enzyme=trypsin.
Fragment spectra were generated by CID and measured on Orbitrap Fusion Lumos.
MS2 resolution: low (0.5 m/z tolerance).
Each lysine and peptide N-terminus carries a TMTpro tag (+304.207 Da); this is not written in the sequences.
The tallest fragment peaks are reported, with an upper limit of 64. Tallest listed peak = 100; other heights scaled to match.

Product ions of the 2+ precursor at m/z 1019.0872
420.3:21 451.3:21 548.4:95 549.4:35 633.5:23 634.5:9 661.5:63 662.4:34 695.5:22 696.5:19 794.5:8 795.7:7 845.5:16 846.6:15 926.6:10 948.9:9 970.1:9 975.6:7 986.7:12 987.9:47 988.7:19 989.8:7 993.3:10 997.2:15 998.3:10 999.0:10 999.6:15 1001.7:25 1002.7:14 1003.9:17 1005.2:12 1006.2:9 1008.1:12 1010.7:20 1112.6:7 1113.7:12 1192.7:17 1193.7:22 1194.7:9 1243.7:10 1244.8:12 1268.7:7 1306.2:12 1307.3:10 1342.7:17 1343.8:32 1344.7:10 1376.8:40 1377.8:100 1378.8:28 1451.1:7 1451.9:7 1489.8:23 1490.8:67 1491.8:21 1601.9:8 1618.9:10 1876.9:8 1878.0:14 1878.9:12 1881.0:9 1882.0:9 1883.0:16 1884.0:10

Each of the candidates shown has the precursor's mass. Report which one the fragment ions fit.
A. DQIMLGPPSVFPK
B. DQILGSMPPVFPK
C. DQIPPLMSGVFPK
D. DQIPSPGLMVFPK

Option D: DQIPSPGLMVFPK.

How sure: very high, 99%
Identified fragments: y2 or b2 = 548.4 | b3 = 661.5 | y10 = 1376.8 | b3 M+1 = 662.4 | b11 or y11 = 1489.8 | a3 = 633.5 | y3 = 695.5 | b1 = 420.3 | y1 = 451.3 | y8 = 1192.7 | b10 = 1342.7 | b5 = 845.5 | b7 = 999.6 | b9 = 1243.7 | y4 = 794.5 | b8 = 1112.6